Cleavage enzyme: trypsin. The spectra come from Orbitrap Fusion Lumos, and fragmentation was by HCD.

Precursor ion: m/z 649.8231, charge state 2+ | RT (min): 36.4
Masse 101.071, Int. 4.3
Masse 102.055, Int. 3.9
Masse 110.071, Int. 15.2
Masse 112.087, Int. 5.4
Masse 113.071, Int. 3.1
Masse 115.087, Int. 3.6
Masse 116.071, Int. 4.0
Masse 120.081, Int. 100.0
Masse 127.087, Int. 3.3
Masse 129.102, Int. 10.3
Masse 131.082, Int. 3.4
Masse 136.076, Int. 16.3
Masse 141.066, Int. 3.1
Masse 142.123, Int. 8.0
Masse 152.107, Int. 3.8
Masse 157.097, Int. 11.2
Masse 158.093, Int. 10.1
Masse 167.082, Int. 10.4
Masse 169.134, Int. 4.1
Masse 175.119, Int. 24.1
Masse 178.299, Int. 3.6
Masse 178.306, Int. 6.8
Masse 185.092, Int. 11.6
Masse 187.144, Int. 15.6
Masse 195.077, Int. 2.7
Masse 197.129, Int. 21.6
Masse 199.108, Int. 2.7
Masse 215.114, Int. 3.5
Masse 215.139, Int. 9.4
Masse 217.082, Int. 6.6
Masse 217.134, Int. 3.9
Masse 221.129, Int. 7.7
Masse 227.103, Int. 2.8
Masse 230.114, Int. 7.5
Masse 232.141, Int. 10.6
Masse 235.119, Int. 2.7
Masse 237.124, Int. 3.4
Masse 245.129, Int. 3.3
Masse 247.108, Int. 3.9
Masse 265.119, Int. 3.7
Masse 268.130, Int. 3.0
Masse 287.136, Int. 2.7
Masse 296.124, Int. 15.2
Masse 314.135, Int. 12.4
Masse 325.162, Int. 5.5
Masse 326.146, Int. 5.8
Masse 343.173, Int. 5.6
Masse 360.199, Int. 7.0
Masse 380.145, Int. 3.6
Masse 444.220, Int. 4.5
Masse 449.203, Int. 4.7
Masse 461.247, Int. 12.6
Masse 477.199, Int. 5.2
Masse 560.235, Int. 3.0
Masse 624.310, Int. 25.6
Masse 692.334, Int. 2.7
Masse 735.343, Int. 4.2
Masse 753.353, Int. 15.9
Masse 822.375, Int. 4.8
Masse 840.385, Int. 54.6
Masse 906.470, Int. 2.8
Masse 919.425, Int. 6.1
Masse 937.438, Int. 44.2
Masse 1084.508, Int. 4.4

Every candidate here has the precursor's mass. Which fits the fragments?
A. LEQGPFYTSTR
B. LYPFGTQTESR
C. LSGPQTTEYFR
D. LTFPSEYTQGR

Option: D; peptide: LTFPSEYTQGR.

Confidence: near certain, 99%
Explained peaks: {"imm. Q": 101.071, "imm. E": 102.055, "imm. R-NH3": 112.087, "imm. F": 120.081, "imm. Y": 136.076, "internal-PS-CO": 157.097, "y1-NH3": 158.093, "internal-PS-H2O": 167.082, "y1": 175.119, "internal-PS": 185.092, "a2": 187.144, "b2-H2O": 197.129, "y2-NH3": 215.114, "b2": 215.139, "internal-SE": 217.082, "internal-FP-CO": 217.134, "internal-TQ": 230.114, "y2": 232.141, "internal-YT-CO": 237.124, "internal-FP": 245.129, "internal-YT-H2O": 247.108, "internal-YT": 265.119, "internal-TQG": 287.136, "internal-PSE-H2O": 296.124, "internal-PSE": 314.135, "y3-NH3": 343.173, "y3": 360.199, "internal-SEY": 380.145, "y4-NH3": 444.220, "y4": 461.247, "internal-PSEY": 477.199, "y5": 624.310, "y6-H2O": 735.343, "y6": 753.353, "y7-H2O": 822.375, "y7": 840.385, "y8-H2O": 919.425, "y8": 937.438, "y9": 1084.508}